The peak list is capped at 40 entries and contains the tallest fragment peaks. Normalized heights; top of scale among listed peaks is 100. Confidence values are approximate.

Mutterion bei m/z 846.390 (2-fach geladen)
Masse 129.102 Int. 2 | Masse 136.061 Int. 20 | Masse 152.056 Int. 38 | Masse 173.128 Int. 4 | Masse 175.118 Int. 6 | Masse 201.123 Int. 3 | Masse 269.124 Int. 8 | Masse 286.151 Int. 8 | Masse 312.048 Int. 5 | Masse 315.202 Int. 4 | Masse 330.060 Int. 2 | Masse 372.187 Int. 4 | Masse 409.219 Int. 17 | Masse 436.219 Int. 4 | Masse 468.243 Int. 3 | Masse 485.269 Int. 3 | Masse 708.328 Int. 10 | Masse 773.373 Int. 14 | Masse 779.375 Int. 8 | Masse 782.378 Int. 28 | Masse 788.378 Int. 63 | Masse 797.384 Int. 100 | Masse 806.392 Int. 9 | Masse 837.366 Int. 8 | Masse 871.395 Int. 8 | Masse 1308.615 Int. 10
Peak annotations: -
Peptide matches: unassigned

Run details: The sample is from Homo sapiens. Conditions of this sample: material: cancer cell line. Cleaved with trypsin. For these measurements the instrument was Q Exactive Plus.